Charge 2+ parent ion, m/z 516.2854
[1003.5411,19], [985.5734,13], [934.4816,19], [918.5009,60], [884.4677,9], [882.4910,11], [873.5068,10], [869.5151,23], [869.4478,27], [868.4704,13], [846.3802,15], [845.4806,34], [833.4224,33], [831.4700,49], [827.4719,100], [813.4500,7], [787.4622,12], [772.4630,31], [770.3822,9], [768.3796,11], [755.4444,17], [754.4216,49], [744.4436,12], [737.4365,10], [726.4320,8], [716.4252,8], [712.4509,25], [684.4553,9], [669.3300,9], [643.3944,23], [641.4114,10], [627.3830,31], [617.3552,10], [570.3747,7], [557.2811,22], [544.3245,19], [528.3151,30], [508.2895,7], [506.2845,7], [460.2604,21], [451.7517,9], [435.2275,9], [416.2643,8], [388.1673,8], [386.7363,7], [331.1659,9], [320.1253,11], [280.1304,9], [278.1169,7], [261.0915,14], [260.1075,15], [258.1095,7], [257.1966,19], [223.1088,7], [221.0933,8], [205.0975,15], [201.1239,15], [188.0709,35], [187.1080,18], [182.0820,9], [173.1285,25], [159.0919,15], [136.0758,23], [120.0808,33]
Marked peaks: 205.0975 y1, 320.1253 y2, 187.1080 b2, 570.3747 b5, 641.4114 b6, 712.4509 b7, 827.4719 b8, 684.4553 a7, 159.0919 W immonium
Proposed peptides:
* VSRKVAADW (confident, 99%)
Chemical formula: C46H74N14O13
Matched intensity: 18%
Bond coverage: 5 of 8
Observed mass: 1030.556 Da
Order not shown by the fragments: V1-S2, R3-V5
Probably co-isolated: ISSTVQRQL (2+, m/z 516.30): 201.1239 b2, 416.2643 y3, 544.3245 y4, 643.3944 y5, 744.4436 y6, 831.4700 y7, 918.5009 y8

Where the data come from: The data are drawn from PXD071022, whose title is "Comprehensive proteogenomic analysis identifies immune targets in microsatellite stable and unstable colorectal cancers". The sample is from Homo sapiens. Sample details: material: primary tumor tissue (colon); clinical group: colorectal adenocarcinoma; extract: HLA class I peptides (W6/32 immunoprecipitation). No protease step here; the peptides were measured undigested. Acquired on Orbitrap Ascend.